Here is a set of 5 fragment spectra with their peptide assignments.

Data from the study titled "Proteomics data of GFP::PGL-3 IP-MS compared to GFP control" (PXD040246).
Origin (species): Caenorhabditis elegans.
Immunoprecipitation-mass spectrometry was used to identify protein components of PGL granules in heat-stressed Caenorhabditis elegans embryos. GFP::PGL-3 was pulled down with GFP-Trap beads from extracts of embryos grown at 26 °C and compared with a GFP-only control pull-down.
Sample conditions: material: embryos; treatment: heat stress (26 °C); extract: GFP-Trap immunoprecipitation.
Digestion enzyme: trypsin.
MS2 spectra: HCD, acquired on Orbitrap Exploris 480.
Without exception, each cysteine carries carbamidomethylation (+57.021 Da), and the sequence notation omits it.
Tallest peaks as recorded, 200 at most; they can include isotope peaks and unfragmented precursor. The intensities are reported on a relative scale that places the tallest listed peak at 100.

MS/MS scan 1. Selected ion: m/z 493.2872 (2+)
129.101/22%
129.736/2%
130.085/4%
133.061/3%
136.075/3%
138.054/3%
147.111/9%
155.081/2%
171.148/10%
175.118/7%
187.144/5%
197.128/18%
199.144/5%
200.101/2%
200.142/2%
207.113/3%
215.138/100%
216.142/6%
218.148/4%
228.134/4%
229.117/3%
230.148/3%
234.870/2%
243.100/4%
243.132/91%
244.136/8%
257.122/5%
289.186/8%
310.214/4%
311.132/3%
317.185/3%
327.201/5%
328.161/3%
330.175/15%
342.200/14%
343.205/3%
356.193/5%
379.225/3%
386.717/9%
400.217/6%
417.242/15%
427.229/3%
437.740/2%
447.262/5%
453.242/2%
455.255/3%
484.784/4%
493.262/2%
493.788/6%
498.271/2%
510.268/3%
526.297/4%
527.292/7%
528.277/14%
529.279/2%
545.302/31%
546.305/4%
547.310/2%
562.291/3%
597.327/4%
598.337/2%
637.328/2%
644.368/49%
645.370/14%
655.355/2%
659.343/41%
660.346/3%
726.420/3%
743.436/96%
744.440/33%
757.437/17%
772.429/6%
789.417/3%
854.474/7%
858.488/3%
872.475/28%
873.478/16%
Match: LEVVQQAAK
Chance of being right: 99%
Next best: nothing close
Assignments:
y1-H2O	129.10
y1-NH3	130.09
y1	147.11
internal VV-CO	171.15
internal VV	199.14
internal QA	200.10
a2	215.14
a2 M+1	216.14
y2	218.15
internal VQ	228.13
internal EV	229.12
b2	243.13
b2 M+1	244.14
internal QQ	257.12
y3	289.19
internal VVQ	327.20
internal QQA	328.16
b3	342.20
b3 M+1	343.21
internal VQQ	356.19
y4-NH3	400.22
y4	417.24
internal VQQA	427.23
internal VVQQ	455.26
y5-NH3	528.28
y5-NH3 M+1	529.28
y5	545.30
y5 M+1	546.31
y5 M+2	547.31
y6	644.37
y6 M+1	645.37
y7	743.44
y7 M+1	744.44
y8-H2O	854.47
y8	872.48
y8 M+1	873.48

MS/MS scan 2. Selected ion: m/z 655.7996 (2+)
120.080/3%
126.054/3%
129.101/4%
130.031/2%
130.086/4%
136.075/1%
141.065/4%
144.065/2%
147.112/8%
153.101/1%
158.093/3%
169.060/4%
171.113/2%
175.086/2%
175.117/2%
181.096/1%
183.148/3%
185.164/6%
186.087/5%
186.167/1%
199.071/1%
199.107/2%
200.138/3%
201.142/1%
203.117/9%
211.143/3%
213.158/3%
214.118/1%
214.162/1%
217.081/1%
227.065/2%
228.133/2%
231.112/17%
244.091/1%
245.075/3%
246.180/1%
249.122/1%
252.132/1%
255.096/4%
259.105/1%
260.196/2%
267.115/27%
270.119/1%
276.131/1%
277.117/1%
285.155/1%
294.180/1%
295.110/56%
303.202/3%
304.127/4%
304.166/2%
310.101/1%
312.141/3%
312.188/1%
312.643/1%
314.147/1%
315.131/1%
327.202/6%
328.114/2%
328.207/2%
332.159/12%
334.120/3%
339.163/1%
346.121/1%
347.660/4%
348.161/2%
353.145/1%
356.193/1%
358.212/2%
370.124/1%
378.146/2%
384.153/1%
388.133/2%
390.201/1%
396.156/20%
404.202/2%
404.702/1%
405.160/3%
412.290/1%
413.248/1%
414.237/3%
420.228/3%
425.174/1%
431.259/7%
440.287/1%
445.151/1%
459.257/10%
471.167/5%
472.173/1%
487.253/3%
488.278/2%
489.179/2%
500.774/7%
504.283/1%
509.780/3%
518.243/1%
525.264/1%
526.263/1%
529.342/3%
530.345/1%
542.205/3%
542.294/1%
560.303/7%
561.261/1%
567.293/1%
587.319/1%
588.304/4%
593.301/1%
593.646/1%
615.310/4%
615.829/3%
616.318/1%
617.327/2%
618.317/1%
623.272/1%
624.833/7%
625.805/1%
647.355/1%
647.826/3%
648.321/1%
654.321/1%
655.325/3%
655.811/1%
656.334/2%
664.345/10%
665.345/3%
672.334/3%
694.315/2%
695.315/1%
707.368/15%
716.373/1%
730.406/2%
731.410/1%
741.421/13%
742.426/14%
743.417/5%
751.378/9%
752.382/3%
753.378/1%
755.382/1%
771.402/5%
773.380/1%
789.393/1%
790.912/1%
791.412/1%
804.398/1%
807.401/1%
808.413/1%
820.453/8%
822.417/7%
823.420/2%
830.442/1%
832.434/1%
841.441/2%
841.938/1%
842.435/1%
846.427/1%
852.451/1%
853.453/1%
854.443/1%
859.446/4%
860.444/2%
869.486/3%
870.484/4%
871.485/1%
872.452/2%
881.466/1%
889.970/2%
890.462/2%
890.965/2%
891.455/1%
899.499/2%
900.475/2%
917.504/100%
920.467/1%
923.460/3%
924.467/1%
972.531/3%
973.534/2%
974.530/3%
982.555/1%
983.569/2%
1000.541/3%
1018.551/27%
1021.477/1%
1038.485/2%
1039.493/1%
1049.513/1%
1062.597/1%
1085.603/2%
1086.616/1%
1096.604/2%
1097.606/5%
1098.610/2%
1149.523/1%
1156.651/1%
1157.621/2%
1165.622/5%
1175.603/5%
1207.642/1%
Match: [Acetyl]-TEDTASPFCIK
Chance of being right: 90%
Next best: nothing close
Assignments:
imm(F)	120.08
y1-H2O	129.10
y1-NH3	130.09
b1	144.07
y1	147.11
b2-H2O	255.10
y2	260.20
b3-H2O	370.12
b3	388.13
y3	420.23
b4-H2O	471.17
b4-H2O M+1	472.17
b4	489.18
b5-H2O	542.21
y4	567.29
y5	664.35
y5 M+1	665.35
y6	751.38
y6 M+1	752.38
y6 M+2	753.38
y7-H2O	804.40
y7	822.42
y7 M+1	823.42
y8	923.46
y8 M+1	924.47
y9	1038.49
y9 M+1	1039.49
y10-H2O	1149.52

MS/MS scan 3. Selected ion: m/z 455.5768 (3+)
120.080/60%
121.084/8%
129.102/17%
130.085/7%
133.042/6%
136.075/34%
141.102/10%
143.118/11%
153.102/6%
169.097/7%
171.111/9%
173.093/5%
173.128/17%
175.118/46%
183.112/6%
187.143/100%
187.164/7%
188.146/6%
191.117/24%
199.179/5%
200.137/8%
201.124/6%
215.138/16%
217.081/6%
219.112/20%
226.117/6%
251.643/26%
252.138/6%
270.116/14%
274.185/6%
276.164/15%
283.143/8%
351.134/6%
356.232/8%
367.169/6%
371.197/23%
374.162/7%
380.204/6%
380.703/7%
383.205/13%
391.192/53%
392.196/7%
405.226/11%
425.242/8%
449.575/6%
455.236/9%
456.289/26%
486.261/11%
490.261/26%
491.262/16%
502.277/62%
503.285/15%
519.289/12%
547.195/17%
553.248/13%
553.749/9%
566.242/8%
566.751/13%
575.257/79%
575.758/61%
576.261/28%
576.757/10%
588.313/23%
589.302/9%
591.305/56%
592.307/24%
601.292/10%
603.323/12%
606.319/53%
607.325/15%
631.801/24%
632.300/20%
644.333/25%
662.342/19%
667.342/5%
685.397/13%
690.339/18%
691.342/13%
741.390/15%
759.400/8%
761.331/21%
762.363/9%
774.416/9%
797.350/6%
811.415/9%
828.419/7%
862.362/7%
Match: KNIYSPATVSER
Chance of being right: 99%
Next best: nothing close
Assignments:
imm(Y)	136.08
y1	175.12
b2-NH3	226.12
b3	356.23
y7-H2O++	371.20
y3-NH3	374.16
y7++	380.20
y3	391.19
y3 M+1	392.20
precursor-H2O+++	449.58
y4	490.26
y4 M+1	491.26
b4	519.29
b5-H2O	588.31
b5-NH3	589.30
y5	591.31
y5 M+1	592.31
b5	606.32
b5 M+1	607.33
y6-H2O	644.33
y6	662.34
y7-H2O	741.39
y7	759.40
b7	774.42
y8-H2O	828.42

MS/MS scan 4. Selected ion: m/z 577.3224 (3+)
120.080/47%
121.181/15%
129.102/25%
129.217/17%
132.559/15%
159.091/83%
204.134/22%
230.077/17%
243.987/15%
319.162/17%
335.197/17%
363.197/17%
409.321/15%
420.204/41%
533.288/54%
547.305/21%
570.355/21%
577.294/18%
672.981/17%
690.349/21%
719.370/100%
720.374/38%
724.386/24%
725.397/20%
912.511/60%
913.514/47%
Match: KLLQSINDVWLTDGK
Chance of being right: 99%
Next best: nothing close
Assignments:
y1-H2O	129.10
imm(W)	159.09
y2	204.13
internal ND	230.08
y3	319.16
y4	420.20
y5	533.29
b5	570.36
y6	719.37
y6 M+1	720.37
b8	912.51
b8 M+1	913.51

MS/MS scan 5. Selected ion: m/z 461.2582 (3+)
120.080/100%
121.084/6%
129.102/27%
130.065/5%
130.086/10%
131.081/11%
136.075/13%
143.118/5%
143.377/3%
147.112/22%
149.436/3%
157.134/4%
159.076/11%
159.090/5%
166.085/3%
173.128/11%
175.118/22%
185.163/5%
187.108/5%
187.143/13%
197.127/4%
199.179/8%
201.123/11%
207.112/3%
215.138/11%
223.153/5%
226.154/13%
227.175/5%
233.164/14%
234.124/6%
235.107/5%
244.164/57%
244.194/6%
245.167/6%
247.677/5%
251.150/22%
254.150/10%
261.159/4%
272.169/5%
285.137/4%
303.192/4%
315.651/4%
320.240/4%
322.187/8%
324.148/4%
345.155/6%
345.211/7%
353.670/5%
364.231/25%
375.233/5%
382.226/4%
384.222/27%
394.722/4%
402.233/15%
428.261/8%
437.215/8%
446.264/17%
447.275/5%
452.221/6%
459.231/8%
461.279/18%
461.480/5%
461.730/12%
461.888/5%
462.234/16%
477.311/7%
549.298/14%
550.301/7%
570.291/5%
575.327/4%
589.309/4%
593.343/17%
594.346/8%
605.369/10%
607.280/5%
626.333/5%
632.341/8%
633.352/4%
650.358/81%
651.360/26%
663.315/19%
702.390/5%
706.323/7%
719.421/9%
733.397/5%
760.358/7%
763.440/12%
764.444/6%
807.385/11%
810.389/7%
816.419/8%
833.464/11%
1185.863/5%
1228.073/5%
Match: ILHLQNNFGTPK
Chance of being right: 99%
Next best: nothing close
Assignments:
imm(F)	120.08
imm(F) M+1	121.08
y1-H2O	129.10
y1-NH3	130.09
y1	147.11
a2	199.18
y2-H2O	226.15
b2	227.18
y2	244.16
y2 M+1	245.17
b5++	303.19
y3	345.21
b3	364.23
y4-H2O	384.22
y4	402.23
b4	477.31
y5	549.30
y5 M+1	550.30
b5	605.37
y11-NH3++	626.33
b6-NH3	702.39
b6	719.42
y7-NH3	760.36
b7-NH3	816.42
b7	833.46